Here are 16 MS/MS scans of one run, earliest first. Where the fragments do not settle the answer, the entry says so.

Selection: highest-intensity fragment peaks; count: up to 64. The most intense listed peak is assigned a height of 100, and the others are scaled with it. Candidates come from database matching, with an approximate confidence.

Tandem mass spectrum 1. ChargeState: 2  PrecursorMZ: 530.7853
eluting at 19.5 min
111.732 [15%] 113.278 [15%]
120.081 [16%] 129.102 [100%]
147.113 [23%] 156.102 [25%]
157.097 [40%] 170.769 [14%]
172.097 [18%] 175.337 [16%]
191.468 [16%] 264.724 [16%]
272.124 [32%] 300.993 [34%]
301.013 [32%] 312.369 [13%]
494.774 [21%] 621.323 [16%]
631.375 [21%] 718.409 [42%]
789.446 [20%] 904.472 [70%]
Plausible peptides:
1) GVDASGNK(lac)IK 0.85
Elemental formula: C44H77N13O17; Backbone bonds with an ion: 5 of 9; Residues the ladder does not order: G1-V2, G6-I9
Identified fragments: 129.102 a2 | 147.113 y1 | 157.097 b2 | 272.124 b3 | 631.375 y5 | 718.409 y6 | 789.446 y7 | 904.472 y8

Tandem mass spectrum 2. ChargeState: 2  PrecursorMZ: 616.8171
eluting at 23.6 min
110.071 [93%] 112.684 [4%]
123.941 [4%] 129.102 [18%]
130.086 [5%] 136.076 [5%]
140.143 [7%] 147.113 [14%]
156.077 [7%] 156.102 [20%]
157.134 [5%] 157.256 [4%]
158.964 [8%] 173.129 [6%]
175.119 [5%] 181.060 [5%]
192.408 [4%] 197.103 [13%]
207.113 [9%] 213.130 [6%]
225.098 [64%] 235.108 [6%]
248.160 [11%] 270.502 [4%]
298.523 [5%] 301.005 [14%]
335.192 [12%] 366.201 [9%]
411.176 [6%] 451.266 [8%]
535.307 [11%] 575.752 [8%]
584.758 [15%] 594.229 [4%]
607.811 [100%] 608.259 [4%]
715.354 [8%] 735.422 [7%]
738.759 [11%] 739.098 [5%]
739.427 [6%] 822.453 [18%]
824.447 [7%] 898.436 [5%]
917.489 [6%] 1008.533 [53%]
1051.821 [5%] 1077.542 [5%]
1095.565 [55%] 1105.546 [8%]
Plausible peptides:
1) HSWSSLK(lac)STK 0.90
Elemental formula: C54H85N15O18; Backbone bonds with an ion: 8 of 9; Residues the ladder does not order: S5-L6
Identified fragments: 110.071 H immonium | 129.102 y1-18 | 130.086 y1-17 | 147.113 y1 | 197.103 a2 | 225.098 b2 | 248.160 y2 | 335.192 y3 | 411.176 b3 | 535.307 y4 | 607.811 precursor-18(2+) | 735.422 y6 | 822.453 y7 | 898.436 b7 | 1008.533 y8 | 1095.565 y9

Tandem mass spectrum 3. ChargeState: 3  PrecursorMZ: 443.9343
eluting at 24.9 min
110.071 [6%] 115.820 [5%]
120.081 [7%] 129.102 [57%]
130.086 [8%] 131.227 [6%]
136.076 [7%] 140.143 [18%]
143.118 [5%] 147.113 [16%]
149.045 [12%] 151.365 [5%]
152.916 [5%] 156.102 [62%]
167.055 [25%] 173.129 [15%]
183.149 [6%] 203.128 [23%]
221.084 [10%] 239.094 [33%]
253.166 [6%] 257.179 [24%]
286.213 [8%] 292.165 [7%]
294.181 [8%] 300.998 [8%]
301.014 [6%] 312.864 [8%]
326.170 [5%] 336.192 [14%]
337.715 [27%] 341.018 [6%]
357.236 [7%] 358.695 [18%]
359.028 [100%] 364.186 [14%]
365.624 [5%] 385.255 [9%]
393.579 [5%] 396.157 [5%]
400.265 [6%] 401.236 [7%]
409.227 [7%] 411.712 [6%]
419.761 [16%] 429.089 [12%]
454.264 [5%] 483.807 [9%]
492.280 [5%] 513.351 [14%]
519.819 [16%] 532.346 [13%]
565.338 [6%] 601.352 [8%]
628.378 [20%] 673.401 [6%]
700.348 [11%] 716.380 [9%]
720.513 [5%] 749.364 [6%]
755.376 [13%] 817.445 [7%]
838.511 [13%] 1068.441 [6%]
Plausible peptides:
1) KYK(lac)PLDLRPK 0.45
2) K(lac)YKPLDLRPK 0.40
Localization is not certain.
Identified fragments under the best match: 129.102 y1-18 | 130.086 y1-17 | 136.076 Y immonium | 147.113 y1 | 257.179 y4(2+) | 292.165 b2 | 326.170 int PLD | 400.265 y3 | 401.236 y9(3+) | 409.227 b6(2+) | 419.761 y7(2+) | 492.280 b3 | 513.351 y4 | 519.819 y8(2+) | 601.352 y9(2+) | 628.378 y5 | 817.445 b6 | 838.511 y7

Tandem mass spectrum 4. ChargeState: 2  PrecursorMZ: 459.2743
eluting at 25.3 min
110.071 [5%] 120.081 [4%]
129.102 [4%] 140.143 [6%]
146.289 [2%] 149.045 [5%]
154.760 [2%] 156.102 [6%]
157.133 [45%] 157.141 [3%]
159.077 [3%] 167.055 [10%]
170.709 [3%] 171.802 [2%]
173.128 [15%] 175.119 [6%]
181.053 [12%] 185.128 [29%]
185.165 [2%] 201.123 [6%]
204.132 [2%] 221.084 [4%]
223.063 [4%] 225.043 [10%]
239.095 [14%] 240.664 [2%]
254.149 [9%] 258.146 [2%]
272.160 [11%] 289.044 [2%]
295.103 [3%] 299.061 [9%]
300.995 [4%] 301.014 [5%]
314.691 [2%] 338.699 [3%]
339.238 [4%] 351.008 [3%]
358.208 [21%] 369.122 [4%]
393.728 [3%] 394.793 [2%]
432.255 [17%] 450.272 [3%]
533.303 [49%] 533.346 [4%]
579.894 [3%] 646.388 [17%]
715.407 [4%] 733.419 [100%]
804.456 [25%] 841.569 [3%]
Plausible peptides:
1) LASLTGK(lac)R 0.90
Elemental formula: C39H72N12O13; Backbone bonds with an ion: 6 of 7; Residues the ladder does not order: G6-K7
Identified fragments: 157.133 a2 | 159.077 int AS | 173.128 int SL-28 | 175.119 y1 | 185.128 b2 | 201.123 int SL | 254.149 b3-18 | 258.146 int GK(lac) | 272.160 b3 | 314.691 y5-18(2+) | 358.208 y2-17 | 393.728 y7-18(2+) | 432.255 y3 | 450.272 precursor-18(2+) | 533.303 y4 | 646.388 y5 | 715.407 y6-18 | 733.419 y6 | 804.456 y7

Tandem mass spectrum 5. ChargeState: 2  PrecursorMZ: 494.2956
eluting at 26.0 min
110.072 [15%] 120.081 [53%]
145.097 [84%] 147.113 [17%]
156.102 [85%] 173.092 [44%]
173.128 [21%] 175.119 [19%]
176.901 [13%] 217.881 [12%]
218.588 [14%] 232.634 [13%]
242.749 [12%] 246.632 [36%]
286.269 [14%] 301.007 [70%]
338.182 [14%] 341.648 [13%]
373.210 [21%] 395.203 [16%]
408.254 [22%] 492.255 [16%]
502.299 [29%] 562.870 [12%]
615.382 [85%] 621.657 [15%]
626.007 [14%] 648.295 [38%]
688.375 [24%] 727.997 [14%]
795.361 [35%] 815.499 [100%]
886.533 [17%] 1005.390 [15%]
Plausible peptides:
1) TAK(lac)LNGALK 0.75
Identified fragments: 145.097 a2 | 147.113 y1 | 173.092 b2 | 373.210 b3 | 408.254 y7(2+) | 502.299 y5 | 615.382 y6 | 815.499 y7 | 886.533 y8

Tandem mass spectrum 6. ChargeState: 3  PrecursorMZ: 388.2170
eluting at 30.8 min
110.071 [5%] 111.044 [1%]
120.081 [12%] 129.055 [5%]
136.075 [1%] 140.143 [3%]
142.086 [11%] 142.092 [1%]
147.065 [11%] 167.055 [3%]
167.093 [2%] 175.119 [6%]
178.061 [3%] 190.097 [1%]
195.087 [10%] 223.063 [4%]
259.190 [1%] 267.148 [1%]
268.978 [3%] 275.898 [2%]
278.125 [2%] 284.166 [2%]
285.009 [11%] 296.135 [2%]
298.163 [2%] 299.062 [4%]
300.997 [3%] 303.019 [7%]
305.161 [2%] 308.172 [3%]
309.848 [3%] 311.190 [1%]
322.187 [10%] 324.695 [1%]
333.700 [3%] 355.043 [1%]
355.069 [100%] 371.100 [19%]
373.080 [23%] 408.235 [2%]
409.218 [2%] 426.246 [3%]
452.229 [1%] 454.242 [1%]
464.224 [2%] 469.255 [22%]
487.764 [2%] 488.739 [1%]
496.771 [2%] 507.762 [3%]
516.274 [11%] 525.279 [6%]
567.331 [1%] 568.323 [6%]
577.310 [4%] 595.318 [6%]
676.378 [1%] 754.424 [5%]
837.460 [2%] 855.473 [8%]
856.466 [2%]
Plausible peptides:
1) LGHTK(cm)VFFR 0.35
2) IGHTK(cm)VFFR 0.35
The I/L forms fit the peaks equally well.
Identified fragments under the best match: 110.071 H immonium | 120.081 F immonium | 175.119 y1 | 278.125 int GHT-18 | 296.135 int GHT | 298.163 b5(2+) | 305.161 y2-17 | 308.172 b3 | 322.187 y2 | 409.218 b4 | 452.229 y3-17 | 469.255 y3 | 487.764 y7-18(2+) | 496.771 y7(2+) | 516.274 y8-18(2+) | 525.279 y8(2+) | 568.323 y4 | 577.310 b5-18 | 595.318 b5 | 676.378 b6-18 | 754.424 y5 | 837.460 y6-18 | 855.473 y6

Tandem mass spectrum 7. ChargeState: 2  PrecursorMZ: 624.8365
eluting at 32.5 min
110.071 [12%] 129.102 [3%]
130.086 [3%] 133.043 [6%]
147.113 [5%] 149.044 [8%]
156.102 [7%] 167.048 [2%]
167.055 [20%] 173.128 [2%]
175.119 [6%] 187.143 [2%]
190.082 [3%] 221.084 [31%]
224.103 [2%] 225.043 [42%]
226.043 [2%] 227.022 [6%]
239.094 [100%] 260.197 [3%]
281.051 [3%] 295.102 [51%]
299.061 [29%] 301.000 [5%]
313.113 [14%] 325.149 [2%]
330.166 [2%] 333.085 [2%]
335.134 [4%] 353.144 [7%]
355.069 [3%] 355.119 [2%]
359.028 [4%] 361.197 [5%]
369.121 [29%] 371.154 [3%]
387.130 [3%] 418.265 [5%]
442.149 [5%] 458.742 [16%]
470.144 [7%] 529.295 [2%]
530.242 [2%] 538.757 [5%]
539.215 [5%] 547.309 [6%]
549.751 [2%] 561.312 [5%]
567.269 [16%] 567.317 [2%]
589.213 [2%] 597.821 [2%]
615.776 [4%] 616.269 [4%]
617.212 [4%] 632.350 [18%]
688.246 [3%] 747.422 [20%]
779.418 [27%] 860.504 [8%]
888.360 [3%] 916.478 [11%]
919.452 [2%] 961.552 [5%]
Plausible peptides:
1) EGTTLK(lac)ESALK 0.40
Identified fragments: 129.102 y1-18 | 130.086 y1-17 | 147.113 y1 | 260.197 y2 | 371.154 b4-18 | 418.265 y4 | 529.295 y5-18 | 547.309 y5 | 747.422 y6 | 860.504 y7 | 961.552 y8

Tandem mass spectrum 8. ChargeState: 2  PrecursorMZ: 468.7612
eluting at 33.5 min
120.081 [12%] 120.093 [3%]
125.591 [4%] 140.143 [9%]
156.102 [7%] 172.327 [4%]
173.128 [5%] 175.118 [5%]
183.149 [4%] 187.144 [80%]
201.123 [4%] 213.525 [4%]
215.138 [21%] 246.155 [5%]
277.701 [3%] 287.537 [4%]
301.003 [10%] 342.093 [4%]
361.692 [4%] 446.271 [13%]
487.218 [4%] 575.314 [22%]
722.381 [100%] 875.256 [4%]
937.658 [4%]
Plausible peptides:
1) TLFEK(lac)AR 0.90
Elemental formula: C42H69N11O13; Backbone bonds with an ion: 5 of 6; Residues the ladder does not order: T1-L2
Identified fragments: 120.081 F immonium | 175.118 y1 | 187.144 a2 | 215.138 b2 | 246.155 y2 | 361.692 y5(2+) | 446.271 y3 | 575.314 y4 | 722.381 y5

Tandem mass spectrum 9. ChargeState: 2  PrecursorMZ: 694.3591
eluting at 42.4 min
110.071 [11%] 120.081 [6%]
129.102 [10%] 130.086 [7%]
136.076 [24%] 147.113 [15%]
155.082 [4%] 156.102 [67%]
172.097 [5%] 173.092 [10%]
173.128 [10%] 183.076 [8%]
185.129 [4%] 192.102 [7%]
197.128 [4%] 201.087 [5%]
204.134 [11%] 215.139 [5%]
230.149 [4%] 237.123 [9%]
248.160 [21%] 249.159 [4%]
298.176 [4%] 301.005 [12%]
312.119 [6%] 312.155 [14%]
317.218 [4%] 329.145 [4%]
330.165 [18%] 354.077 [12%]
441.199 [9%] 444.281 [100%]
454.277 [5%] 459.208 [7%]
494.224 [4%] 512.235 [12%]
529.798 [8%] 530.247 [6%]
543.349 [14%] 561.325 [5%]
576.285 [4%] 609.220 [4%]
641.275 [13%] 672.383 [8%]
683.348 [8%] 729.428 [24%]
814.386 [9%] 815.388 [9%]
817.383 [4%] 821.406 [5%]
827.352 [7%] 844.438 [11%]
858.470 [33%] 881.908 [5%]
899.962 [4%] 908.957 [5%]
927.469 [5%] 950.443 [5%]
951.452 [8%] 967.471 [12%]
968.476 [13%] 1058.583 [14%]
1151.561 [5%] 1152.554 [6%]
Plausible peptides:
1) EAEK(lac)EWVPVTK 0.90
Elemental formula: C63H98N14O21; Backbone bonds with an ion: 8 of 10; Residues the ladder does not order: E1-A2, P8-V9
Identified fragments: 129.102 y1-18 | 130.086 y1-17 | 147.113 y1 | 173.092 a2 | 183.076 b2-18 | 197.128 int VP | 201.087 b2 | 230.149 y2-18 | 248.160 y2 | 298.176 int PVT | 312.119 b3-18 | 312.155 int EK(lac)-18 | 330.165 int EK(lac) | 441.199 int EK(lac)E-18 | 444.281 y4 | 459.208 int EK(lac)E | 512.235 b4-18 | 529.798 y8(2+) | 530.247 b4 | 543.349 y5 | 641.275 b5-18 | 729.428 y6 | 827.352 b6-18 | 858.470 y7 | 1058.583 y8

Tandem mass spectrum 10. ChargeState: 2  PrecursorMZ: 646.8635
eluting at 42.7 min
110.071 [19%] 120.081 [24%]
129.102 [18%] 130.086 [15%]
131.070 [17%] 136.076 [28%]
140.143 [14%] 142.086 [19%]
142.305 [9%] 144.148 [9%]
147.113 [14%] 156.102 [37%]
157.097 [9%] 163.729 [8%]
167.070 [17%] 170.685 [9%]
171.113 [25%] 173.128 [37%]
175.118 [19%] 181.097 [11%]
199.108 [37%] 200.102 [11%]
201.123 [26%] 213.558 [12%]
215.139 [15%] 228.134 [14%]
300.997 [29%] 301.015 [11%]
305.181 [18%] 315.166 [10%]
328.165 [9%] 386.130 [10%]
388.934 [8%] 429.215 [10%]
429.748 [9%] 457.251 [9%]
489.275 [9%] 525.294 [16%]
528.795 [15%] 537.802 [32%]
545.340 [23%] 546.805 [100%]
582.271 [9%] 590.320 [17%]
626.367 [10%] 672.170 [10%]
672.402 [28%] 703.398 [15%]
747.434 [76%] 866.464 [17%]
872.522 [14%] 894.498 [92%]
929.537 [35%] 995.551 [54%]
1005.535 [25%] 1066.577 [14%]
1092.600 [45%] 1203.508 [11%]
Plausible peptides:
1) LSPTFTTGK(lac)LR 0.85
Elemental formula: C58H97N15O18; Backbone bonds with an ion: 7 of 10; Residues the ladder does not order: G8-L10
Identified fragments: 120.081 F immonium | 171.113 int PT-28 | 173.128 a2 | 175.118 y1 | 181.097 int PT-18 | 199.108 int PT | 201.123 b2 | 489.275 y8-18(2+) | 537.802 y9-18(2+) | 545.340 y4 | 546.805 y9(2+) | 590.320 y10(2+) | 747.434 y6 | 894.498 y7 | 995.551 y8 | 1092.600 y9

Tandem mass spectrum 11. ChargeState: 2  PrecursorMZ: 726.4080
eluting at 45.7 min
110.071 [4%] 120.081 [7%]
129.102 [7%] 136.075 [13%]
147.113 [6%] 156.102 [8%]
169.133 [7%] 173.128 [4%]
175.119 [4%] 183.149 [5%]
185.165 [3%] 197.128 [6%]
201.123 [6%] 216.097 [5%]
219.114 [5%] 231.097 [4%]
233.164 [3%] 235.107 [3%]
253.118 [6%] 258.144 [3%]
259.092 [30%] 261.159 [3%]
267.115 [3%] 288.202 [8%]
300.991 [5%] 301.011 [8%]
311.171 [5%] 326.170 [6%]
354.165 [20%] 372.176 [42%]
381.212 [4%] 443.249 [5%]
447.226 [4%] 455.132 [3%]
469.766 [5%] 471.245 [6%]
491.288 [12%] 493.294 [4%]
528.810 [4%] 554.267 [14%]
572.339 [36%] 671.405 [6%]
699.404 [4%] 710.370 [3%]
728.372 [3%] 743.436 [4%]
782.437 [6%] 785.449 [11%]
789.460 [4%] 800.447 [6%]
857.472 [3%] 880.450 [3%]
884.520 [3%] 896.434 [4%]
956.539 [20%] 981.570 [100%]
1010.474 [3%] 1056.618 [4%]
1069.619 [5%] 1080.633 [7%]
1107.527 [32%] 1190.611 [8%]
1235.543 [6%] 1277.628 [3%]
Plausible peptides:
1) EELVPVNVPQK(lac)K 0.90
Elemental formula: C65H110N16O21; Backbone bonds with an ion: 8 of 11; Residues the ladder does not order: P9-K11
Identified fragments: 129.102 y1-18 | 147.113 y1 | 169.133 int VP-28 | 197.128 int VP | 231.097 a2 | 259.092 b2 | 311.171 int PVN | 354.165 b3-18 | 372.176 b3 | 443.249 a4 | 471.245 b4 | 491.288 y8(2+) | 572.339 y4 | 671.405 y5 | 785.449 y6 | 884.520 y7 | 981.570 y8 | 1080.633 y9

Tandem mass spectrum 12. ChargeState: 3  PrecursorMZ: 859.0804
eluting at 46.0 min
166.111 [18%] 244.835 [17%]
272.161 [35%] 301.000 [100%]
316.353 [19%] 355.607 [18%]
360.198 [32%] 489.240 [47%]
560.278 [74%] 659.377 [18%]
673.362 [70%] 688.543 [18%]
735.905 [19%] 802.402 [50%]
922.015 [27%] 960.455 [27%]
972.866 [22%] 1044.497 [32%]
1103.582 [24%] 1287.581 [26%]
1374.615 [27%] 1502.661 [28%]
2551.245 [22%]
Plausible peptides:
1) SAIESAAN(deam)K(hib)LQSQDNQELAENAR picked at isotope +1 0.35
Identified fragments: 272.161 b3 | 360.198 y3 | 489.240 y4 | 560.278 y5 | 673.362 y6 | 802.402 y7 | 1044.497 y9 | 1287.581 y11 | 1374.615 y12 | 1502.661 y13

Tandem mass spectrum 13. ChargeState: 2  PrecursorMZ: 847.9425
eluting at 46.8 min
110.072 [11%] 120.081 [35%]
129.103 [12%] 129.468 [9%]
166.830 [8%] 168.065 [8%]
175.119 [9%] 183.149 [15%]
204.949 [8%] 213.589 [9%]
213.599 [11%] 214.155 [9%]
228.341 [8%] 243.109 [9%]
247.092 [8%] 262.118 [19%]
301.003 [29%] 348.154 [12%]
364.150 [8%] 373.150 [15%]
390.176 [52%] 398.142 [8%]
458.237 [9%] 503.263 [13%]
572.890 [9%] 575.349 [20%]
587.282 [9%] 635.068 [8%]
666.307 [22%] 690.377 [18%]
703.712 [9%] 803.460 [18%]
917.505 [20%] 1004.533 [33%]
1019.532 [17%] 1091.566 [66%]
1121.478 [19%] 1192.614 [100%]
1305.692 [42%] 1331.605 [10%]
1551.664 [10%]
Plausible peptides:
1) FNQLTSSNLDSK(lac)LR 0.90
Elemental formula: C72H119N21O26; Backbone bonds with an ion: 10 of 13; Residues the ladder does not order: F1-N2, S11-L13
Identified fragments: 120.081 F immonium | 175.119 y1 | 243.109 int NQ | 262.118 b2 | 373.150 b3-17 | 390.176 b3 | 503.263 b4 | 575.349 y4 | 587.282 b5-17 | 690.377 y5 | 803.460 y6 | 917.505 y7 | 1004.533 y8 | 1091.566 y9 | 1192.614 y10 | 1305.692 y11

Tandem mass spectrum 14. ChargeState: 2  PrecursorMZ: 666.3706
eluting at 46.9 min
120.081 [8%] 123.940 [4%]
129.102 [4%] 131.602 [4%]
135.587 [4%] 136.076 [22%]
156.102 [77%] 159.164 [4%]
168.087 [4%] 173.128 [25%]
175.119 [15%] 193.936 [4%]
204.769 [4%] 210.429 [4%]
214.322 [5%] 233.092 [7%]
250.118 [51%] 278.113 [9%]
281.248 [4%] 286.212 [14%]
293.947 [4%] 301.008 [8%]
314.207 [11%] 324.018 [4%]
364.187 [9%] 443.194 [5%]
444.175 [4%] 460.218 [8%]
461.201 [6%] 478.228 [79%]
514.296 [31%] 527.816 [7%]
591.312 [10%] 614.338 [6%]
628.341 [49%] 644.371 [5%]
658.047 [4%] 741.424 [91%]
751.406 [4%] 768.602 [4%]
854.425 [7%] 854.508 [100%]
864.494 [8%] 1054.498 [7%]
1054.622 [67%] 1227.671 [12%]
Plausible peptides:
1) NYK(lac)IINPIER 0.90
Elemental formula: C60H98N16O18; Backbone bonds with an ion: 6 of 9; Residues the ladder does not order: N1-Y2, P7-E9
Identified fragments: 136.076 Y immonium | 175.119 y1 | 250.118 a2 | 278.113 b2 | 286.212 int K(lac)I-28 | 314.207 int K(lac)I | 364.187 int YK(lac) | 460.218 b3-18 | 461.201 b3-17 | 478.228 b3 | 514.296 y4 | 527.816 y8(2+) | 591.312 b4 | 628.341 y5 | 741.424 y6 | 854.508 y7 | 1054.622 y8

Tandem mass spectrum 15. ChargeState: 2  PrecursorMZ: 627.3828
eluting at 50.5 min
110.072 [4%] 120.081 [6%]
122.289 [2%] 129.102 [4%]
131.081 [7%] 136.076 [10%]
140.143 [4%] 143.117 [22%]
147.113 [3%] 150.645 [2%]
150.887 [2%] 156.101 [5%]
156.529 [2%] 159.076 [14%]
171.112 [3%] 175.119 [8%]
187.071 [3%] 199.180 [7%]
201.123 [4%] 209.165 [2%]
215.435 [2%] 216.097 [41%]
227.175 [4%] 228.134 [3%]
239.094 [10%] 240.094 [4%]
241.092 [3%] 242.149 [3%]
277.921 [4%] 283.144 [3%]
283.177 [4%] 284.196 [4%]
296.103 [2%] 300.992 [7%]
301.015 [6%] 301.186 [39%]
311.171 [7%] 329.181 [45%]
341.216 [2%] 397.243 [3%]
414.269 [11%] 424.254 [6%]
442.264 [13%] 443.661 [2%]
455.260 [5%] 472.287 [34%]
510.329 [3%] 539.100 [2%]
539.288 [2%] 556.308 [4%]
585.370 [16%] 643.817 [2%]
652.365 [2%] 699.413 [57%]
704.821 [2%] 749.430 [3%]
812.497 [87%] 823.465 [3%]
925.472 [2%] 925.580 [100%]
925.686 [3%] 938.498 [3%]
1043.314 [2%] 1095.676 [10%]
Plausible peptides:
1) SAGIIINLPK(lac)R 0.90
Elemental formula: C56H100N16O16; Backbone bonds with an ion: 8 of 10; Residues the ladder does not order: S1-A2, P9-K10
Identified fragments: 131.081 a2 | 143.117 int GI-28 | 159.076 b2 | 171.112 int GI | 175.119 y1 | 199.180 int II-28 | 216.097 b3 | 227.175 int II | 228.134 int IN | 242.149 int AGI | 284.196 int GII | 301.186 a4 | 311.171 b4-18 | 329.181 b4 | 341.216 int IIN | 414.269 a5 | 424.254 b5-18 | 442.264 b5 | 455.260 y3-17 | 472.287 y3 | 585.370 y4 | 652.365 b7-17 | 699.413 y5 | 812.497 y6 | 925.580 y7 | 1095.676 y9

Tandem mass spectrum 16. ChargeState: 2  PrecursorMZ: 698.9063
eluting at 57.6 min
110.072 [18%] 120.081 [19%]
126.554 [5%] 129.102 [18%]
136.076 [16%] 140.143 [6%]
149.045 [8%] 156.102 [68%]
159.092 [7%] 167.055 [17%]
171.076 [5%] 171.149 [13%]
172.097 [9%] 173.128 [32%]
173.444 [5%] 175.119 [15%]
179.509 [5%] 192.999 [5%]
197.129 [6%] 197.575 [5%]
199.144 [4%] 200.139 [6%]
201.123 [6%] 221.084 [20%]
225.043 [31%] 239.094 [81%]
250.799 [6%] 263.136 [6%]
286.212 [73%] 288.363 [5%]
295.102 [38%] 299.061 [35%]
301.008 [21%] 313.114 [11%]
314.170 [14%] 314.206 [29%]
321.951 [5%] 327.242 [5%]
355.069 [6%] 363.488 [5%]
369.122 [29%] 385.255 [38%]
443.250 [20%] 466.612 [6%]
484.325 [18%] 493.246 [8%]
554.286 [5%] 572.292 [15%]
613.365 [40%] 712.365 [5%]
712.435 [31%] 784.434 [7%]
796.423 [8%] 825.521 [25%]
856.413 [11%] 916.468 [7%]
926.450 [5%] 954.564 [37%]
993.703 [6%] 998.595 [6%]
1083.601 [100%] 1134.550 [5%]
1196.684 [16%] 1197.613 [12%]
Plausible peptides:
1) K(lac)LEELVEVPIR 0.90
Elemental formula: C63H109N15O20; Backbone bonds with an ion: 9 of 10; Residues the ladder does not order: P9-I10
Identified fragments: 173.128 a1 | 175.119 y1 | 197.129 int VP | 286.212 a2 | 314.206 b2 | 385.255 y3 | 443.250 b3 | 484.325 y4 | 554.286 b4-18 | 572.292 b4 | 613.365 y5 | 712.435 y6 | 825.521 y7 | 954.564 y8 | 1083.601 y9 | 1196.684 y10

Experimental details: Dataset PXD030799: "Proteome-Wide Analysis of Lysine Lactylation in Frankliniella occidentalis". The analysed material came from Frankliniella sp. BIOUG14947-G11. Survey of lysine lactylation across the proteome of the western flower thrips, a vector of plant viruses. Whole thrips proteins were digested and lactylated peptides were enriched with an anti-lactyllysine antibody; there are no experimental groups. Sample details: material: whole insect; extract: anti-lactyllysine immunoaffinity enrichment. Digest: trypsin. Spectra were acquired by HCD fragmentation; the instrument was Q Exactive HF.